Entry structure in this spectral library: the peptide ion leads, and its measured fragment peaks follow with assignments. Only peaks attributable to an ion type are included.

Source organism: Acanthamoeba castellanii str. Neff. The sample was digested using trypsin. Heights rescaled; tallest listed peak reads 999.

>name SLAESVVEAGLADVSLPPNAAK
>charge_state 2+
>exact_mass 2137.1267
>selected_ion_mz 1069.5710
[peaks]
129.103  70 "y1-H2O+"
147.113  15 "y1+"
185.128  18 "int(LA)"
201.124  33 "b2+"
211.145  23 "int(LP)"
212.102  16 "int(PN)"
218.151  17 "y2+"
229.119  16 "int(VE)"
401.201  24 "b4+"
500.284  34 "y5+"
569.295  34 "b6-H2O+"
580.312  34 "y6-NH3+"
587.302  28 "b6+"
597.336  999 "y6+"
815.423  45 "b8+"
896.518  30 "y9+"
943.457  28 "b10+"
1011.531  69 "y10+"
1082.589  165 "y11+"
1195.654  37 "y12+"
1252.671  144 "y13+"
1323.704  102 "y14+"
1551.836  51 "y16+"
END
Assignment confidence: 99%

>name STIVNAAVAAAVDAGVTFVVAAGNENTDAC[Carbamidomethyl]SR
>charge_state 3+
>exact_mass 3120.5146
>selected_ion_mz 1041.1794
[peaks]
120.081  46 "imm(F)"
262.151  33 "y2+"
284.161  129 "b3-H2O+"
302.171  102 "b3+"
401.239  29 "b4+"
422.183  80 "y3+"
493.219  149 "y4+"
497.277  21 "b5-H2O+"
569.303  106 "b6-NH3+"
586.322  39 "b6+"
608.241  60 "y5+"
639.337  39 "b7-H2O+"
657.353  68 "b7+"
709.290  70 "y6+"
739.385  30 "b8-NH3+"
756.412  89 "b8+"
823.331  115 "y7+"
827.455  33 "b9+"
880.478  34 "b10-H2O+"
881.468  27 "b10-NH3+"
898.494  78 "b10+"
1066.421  215 "y9+"
1106.406  50 "y10-NH3+"
1123.441  999 "y10+"
1177.455  37 "y11-NH3+"
1194.484  345 "y11+"
1248.466  30 "y12-NH3+"
1265.514  617 "y12+"
1364.583  266 "y13+"
1463.650  77 "y14+"
1610.742  37 "y15+"
END
Assignment confidence: 99%

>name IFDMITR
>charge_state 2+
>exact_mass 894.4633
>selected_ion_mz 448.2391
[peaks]
104.053  12 "imm(M)"
120.081  321 "imm(F)"
158.093  14 "y1-NH3+"
175.119  95 "y1+"
215.140  11 "int(IT)"
219.080  11 "int(DM-CO)"
233.164  332 "a2+"
235.108  11 "int(FD-CO)"
247.074  23 "int(DM)"
259.140  52 "y2-NH3+"
261.160  39 "b2+"
263.103  19 "int(FD)"
276.166  35 "y2+"
372.225  18 "y3-NH3+"
376.186  45 "b3+"
389.250  69 "y3+"
394.142  28 "int(FDM)"
520.291  384 "y4+"
617.308  16 "y5-H2O+"
635.317  999 "y5+"
764.374  16 "y6-H2O+"
765.361  15 "y6-NH3+"
782.385  761 "y6+"
END
Assignment confidence: 99%

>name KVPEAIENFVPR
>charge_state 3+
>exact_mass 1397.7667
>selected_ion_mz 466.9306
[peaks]
102.056  388 "imm(E)"
120.081  787 "imm(F)"
175.119  817 "y1+"
228.171  64 "b2+"
254.152  56 "b5-H2O++"
255.145  312 "y2-NH3+"
272.172  999 "y2+"
298.140  590 "int(PEA)"
371.239  516 "y3+"
375.215  50 "b7-H2O++"
411.226  397 "int(PEAI)"
454.267  78 "b4+"
497.308  240 "a5+"
508.277  169 "b5-NH3+"
518.312  542 "y4+"
525.305  735 "b5+"
540.268  83 "int(PEAIE)"
615.325  89 "y5-NH3+"
632.352  943 "y5+"
638.388  105 "b6+"
743.384  107 "y6-H2O+"
744.367  526 "y6-NH3+"
761.395  861 "y6+"
881.473  125 "b8+"
END
Assignment confidence: 99%

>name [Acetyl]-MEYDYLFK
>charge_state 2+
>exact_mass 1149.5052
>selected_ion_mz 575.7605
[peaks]
102.055  511 "imm(E)"
104.053  664 "imm(M)"
120.081  289 "imm(F)"
129.103  315 "y1-H2O+"
130.087  167 "y1-NH3+"
136.076  900 "imm(Y)"
146.064  999 "a1+"
147.113  368 "y1+"
174.058  541 "b1+"
251.103  53 "int(YD-CO)"
277.154  56 "y2-NH3+"
279.097  185 "int(YD)"
294.182  719 "y2+"
303.100  67 "b2+"
390.129  208 "int(EYD-H2O)"
392.181  89 "int(DYL)"
407.263  298 "y3+"
408.138  190 "int(EYD)"
442.160  195 "int(YDY)"
555.246  66 "int(YDYL)"
570.329  419 "y4+"
685.355  504 "y5+"
848.421  726 "y6+"
977.455  468 "y7+"
END
Assignment confidence: 99%